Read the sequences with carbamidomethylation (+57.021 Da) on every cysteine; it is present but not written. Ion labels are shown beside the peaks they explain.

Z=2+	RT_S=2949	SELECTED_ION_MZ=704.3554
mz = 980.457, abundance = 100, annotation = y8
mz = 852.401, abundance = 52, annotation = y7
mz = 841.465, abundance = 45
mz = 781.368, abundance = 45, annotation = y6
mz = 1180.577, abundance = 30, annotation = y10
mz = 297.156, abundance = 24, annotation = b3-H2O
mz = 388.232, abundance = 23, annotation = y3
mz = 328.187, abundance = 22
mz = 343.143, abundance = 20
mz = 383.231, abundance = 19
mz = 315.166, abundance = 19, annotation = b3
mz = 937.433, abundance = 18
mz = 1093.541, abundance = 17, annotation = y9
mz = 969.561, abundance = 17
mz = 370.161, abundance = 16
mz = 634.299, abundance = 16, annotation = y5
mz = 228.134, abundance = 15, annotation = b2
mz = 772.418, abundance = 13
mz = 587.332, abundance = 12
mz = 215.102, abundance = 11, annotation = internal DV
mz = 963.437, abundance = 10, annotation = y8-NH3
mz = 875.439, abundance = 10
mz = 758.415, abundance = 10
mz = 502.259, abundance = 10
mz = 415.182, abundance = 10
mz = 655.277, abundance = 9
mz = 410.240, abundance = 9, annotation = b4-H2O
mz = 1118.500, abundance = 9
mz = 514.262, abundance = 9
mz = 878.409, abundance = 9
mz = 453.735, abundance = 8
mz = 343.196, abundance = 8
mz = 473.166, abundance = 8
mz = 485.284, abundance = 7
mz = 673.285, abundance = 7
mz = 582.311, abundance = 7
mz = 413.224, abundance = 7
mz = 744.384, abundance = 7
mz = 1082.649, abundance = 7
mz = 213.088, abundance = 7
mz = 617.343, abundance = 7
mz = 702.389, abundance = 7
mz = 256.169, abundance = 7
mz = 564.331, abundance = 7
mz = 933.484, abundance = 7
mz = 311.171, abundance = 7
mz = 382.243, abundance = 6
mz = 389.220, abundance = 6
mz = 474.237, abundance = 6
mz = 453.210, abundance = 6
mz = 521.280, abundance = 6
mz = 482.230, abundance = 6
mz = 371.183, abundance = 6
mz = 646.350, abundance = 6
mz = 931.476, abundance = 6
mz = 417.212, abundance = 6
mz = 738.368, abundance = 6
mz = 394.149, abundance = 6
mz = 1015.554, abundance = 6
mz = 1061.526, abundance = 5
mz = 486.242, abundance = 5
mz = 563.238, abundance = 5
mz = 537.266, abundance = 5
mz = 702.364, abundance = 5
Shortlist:
  LNSIQAFMDVNR (very strong)
Mods: none; Formula: C60H98N18O19S; Calculated monoisotopic mass: 1406.6976 Da; Precursor mass error: -1.0 ppm; Bonds covered: 7 of 11; Measured neutral mass: 1406.696 Da; Order not fixed by the main ion series: L1-N2, M8-D9, V10-R12

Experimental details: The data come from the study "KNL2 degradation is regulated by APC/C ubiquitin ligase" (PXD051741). organism=Arabidopsis thaliana. Sample conditions: extract: IgG bead affinity purification, in-gel tryptic digest. The enzyme used for digestion was trypsin. Note that the instrument was maXis.